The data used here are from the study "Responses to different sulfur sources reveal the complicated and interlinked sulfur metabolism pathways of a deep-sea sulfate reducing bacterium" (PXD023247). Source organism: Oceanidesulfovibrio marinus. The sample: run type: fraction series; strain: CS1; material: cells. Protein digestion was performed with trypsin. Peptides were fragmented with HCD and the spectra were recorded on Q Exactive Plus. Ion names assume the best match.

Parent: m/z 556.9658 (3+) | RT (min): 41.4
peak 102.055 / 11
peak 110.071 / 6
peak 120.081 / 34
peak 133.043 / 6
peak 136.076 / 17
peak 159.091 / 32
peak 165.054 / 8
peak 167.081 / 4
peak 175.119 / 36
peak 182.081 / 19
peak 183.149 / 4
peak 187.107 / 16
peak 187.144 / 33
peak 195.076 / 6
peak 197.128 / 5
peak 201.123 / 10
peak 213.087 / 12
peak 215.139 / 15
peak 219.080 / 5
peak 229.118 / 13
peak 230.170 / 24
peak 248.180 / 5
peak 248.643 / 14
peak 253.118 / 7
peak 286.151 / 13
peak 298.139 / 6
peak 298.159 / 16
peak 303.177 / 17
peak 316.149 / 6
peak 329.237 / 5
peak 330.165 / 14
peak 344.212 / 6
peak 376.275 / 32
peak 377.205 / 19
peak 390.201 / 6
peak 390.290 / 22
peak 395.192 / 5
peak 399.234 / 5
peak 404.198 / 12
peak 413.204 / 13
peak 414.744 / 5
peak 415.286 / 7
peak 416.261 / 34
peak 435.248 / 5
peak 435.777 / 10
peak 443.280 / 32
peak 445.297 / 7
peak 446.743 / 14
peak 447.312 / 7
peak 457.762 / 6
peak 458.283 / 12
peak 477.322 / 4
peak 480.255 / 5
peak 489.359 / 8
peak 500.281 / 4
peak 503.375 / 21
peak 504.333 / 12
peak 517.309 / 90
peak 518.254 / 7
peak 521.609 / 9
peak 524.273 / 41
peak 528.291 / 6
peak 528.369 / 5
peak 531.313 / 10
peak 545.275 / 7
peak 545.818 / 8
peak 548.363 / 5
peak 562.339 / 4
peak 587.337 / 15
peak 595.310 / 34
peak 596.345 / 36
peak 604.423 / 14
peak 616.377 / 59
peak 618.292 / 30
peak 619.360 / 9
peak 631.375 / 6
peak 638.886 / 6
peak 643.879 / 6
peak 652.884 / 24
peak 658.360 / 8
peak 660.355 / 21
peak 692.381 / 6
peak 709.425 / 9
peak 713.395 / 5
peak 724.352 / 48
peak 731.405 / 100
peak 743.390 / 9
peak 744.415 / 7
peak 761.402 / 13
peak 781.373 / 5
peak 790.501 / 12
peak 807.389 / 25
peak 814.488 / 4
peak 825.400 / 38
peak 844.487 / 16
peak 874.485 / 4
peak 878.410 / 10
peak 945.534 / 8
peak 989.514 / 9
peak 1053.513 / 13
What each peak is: 175.119 is y1 | 303.177 is y2 | 416.261 is y3 | 517.309 is y4 | 616.377 is y5 | 731.405 is y6 | 844.487 is y7 | 945.534 is y8 | 377.205 is b1 | 524.273 is b2 | 595.310 is b3 | 724.352 is b4 | 825.400 is b5 | 1053.513 is b7 | 286.151 is y2-NH3 | 399.234 is y3-NH3 | 500.281 is y4-NH3 | 713.395 is y6-H2O | 531.313 is b3-CH4SO | 660.355 is b4-CH4SO | 761.402 is b5-CH4SO | 807.389 is b5-H2O | 874.485 is b6-CH4SO | 989.514 is b7-CH4SO | 187.144 is int TL-CO | 197.128 is int TL-H2O | 201.123 is int VT | 215.139 is int TL | 229.118 is int LD | 298.139 is int DVT-H2O | 316.149 is int DVT | 330.165 is int TLD | 102.055 is Imm-E | 120.081 is Imm-F | 230.170 is cleaved tag
Best hit: (tmt)-M(ox)FAETLDVTLQR - 99%
Modifications: a TMT 6/10/11-plex tag on the N-terminus and oxidation on M1 | Formula: C70[13C]4H122N17[15N]O23S | Error: +0.0 ppm | Matched intensity: 54% | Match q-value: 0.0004 | From protein: Aspartate--tRNA(Asp/Asn) ligase (aspS, A0A6P1ZJT6) | Protein positions: 285-296 | Organism: Oceanidesulfovibrio marinus